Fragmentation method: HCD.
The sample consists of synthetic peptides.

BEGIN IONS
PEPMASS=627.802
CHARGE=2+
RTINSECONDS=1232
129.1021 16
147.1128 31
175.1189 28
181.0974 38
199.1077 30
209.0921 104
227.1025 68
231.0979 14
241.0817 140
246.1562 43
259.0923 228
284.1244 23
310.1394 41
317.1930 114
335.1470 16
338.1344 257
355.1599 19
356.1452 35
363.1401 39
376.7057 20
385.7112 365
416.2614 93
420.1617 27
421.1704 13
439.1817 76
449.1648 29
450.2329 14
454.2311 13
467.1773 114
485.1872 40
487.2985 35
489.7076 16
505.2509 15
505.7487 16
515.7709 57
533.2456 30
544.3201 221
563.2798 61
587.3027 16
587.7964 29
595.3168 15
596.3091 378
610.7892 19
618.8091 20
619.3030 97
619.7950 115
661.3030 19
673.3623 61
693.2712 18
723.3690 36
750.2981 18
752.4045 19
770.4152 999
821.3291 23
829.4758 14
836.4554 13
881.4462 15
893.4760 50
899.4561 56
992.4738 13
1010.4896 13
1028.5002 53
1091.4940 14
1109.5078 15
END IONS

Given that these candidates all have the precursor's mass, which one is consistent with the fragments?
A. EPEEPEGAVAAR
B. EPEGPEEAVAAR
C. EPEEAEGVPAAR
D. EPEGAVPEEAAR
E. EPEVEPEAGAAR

A, EPEEPEGAVAAR. The counts of b and y ions that match are 16 for A, 11 for B, 12 for C, 9 for D and 9 for E.

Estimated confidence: secure, 99%
Peak annotations: {"y1": 175.1189, "a2": 199.1077, "b2-H2O": 209.0921, "b2": 227.1025, "int. EE-CO": 231.0979, "int. EE-H2O": 241.0817, "y2": 246.1562, "int. EE": 259.0923, "int. PEG": 284.1244, "y3": 317.1930, "b3-H2O": 338.1344, "int. PEGA": 355.1599, "b3": 356.1452, "y8-H2O²⁺": 376.7057, "y8²⁺": 385.7112, "y4": 416.2614, "y9²⁺": 450.2329, "int. PEGAV": 454.2311, "b4-H2O": 467.1773, "b4": 485.1872, "y5": 487.2985, "y10-H2O²⁺": 505.7487, "y6": 544.3201, "y11²⁺": 563.2798, "y7": 673.3623, "b6-H2O": 693.2712, "b7-H2O": 750.2981, "y8-H2O": 752.4045, "y8": 770.4152, "b8-H2O": 821.3291, "y9-H2O": 881.4462, "y9": 899.4561, "y10-H2O": 1010.4896, "y10": 1028.5002}